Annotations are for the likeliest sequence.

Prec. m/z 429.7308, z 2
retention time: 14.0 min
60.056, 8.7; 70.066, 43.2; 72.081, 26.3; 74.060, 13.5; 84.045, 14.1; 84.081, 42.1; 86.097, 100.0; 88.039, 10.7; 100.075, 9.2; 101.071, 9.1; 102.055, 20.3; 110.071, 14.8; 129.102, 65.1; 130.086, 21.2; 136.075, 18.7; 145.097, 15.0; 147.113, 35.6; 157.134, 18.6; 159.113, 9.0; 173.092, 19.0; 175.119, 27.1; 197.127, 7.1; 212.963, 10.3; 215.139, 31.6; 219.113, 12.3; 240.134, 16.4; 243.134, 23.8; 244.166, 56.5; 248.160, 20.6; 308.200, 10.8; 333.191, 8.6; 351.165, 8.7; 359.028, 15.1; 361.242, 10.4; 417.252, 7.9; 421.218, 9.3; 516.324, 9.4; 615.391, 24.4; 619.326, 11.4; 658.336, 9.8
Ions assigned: y1 (147.113), y2 (248.160), y3 (361.242), y5 (619.326), b2 (240.134), y1-H2O (129.102), y1-NH3 (130.086), b3-H2O (351.165), a1 (84.045), parent-NH3 2+ (421.218), T immonium (74.060), K-NH3 immonium (84.081), L/I immonium (86.097), Q immonium (101.071), E immonium (102.055)
Best hit: [Gln->pyro-Glu]-QKEEITK
Probability correct: 0.99
Mods: cyclisation to pyroglutamate on the N-terminus
Chemical formula: C37H63N9O14
Error: -2.8 ppm
Matched intensity: 47%
Backbone bonds with an ion: 4 of 6
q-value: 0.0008
From protein: Coiled-coil domain-containing protein 22 (CCDC22, Q1RMI8)
Residues: 507-513
Neutral mass: 857.447 Da
Residues the ladder does not order: Q1-K2

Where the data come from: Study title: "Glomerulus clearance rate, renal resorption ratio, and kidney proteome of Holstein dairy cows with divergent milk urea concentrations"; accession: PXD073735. Sample source (organism): Bos taurus. The sample: strain: German Holstein; material: kidney cortex and medulla; medium: total mixed ration, 15% crude protein. Proteins were subjected to digestion with trypsin. Source instrument: Q Exactive HF.